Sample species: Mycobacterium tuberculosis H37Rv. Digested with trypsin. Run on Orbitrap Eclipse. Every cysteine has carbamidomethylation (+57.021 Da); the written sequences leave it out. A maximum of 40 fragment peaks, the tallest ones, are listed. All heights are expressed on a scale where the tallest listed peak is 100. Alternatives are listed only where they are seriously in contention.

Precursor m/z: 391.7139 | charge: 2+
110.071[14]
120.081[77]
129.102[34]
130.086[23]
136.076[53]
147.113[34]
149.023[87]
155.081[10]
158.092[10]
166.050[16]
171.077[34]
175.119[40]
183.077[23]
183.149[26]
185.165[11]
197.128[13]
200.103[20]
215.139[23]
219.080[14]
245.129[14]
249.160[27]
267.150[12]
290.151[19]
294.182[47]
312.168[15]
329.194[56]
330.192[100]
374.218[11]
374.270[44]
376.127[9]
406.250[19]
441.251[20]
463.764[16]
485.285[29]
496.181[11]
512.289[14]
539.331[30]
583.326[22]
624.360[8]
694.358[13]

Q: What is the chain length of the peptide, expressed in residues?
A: Its length is 7 residues.

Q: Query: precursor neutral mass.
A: Take the m/z, subtract 1.00728, multiply what remains by 2, and you get 781.413 Da.

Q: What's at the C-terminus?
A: Lysine [K].

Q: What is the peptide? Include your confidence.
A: AQAAFFK (0.99)

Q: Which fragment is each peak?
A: [(120.081, "imm F"), (129.102, "y1-H2O"), (130.086, "y1-NH3"), (147.113, "y1"), (183.077, "b2-NH3"), (200.103, "b2"), (290.151, "int AAF"), (294.182, "y2"), (441.251, "y3"), (512.289, "y4"), (583.326, "y5"), (694.358, "y6-NH3")]